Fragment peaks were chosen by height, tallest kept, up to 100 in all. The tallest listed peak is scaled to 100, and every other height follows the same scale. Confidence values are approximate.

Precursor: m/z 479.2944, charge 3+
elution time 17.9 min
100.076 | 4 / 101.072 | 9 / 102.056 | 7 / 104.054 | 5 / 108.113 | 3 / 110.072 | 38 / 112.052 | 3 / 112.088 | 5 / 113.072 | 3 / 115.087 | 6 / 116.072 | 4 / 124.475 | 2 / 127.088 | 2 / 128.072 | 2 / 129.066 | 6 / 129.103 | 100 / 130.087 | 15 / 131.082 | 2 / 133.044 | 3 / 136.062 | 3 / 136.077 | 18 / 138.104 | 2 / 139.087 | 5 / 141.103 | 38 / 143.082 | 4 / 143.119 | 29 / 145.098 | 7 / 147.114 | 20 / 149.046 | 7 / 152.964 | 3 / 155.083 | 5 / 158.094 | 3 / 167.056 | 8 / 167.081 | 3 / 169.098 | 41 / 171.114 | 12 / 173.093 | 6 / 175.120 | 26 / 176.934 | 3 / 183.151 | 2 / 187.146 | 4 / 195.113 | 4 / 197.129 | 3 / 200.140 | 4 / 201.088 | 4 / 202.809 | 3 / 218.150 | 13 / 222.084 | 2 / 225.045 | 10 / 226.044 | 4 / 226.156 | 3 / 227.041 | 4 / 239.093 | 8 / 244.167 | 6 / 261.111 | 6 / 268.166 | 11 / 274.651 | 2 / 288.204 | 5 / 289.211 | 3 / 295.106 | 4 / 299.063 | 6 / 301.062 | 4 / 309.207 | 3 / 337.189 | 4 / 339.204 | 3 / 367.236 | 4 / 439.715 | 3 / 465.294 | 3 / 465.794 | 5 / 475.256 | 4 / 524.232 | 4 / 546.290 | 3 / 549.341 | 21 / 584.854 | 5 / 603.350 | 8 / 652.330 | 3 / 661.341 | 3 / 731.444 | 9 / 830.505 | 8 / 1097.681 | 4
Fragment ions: [(129.103, "y1-18"), (143.119, "a2"), (549.341, "y10^2+"), (147.114, "y1"), (130.087, "y1-17"), (218.150, "y2"), (171.114, "b2"), (268.166, "b3"), (101.072, "Imm-Q"), (731.444, "y6"), (830.505, "y7"), (603.350, "y5"), (102.056, "Imm-E"), (584.854, "y11^2+"), (1097.681, "y10"), (337.189, "int(APAP)"), (367.236, "int(PAVV)"), (200.140, "y2-18"), (475.256, "y4"), (465.294, "y8^2+"), (339.204, "b4")]
Candidate sequences:
  VAPAPAVVKKQEAK, probability 99%
Formula: C65H114N18O18
Error: +3.8 ppm
Intensity explained: 43%
Cleavages seen: 10 of 13
Source protein: Large ribosomal subunit protein eL8 (Rpl7a, P12970)
Residues: 12-25
Observed mass: 1434.861 Da
Residues the ladder does not order: V1-A2, P5-A6, Q11-E12

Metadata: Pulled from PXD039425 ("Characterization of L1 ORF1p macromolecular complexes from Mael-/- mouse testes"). The sample analysed here came from Mus musculus. The study characterises proteins bound to LINE-1 ORF1p in testes of piRNA-deficient Maelstrom null mice, where ORF1p forms cytoplasmic aggregates in spermatocytes. Anti-ORF1p co-immunoprecipitations were compared with beads-only and IgG isotype controls in two independent experiments. The design also includes higher-stringency washes (300 mM KCl) and RNase treatment of extracts before immunoprecipitation. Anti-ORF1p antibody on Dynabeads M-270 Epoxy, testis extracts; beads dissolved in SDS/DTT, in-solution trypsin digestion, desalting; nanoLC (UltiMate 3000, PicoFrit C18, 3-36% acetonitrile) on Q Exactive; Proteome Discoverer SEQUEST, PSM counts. Conditions of this sample: strain: C57BL/6; material: testis extract; genotype: Mael knockout; time: 3 months of age; treatment: anti-ORF1p immunoprecipitation; rnase treatment: none. The digesting enzyme was trypsin. Spectra from Q Exactive, fragmentation method HCD.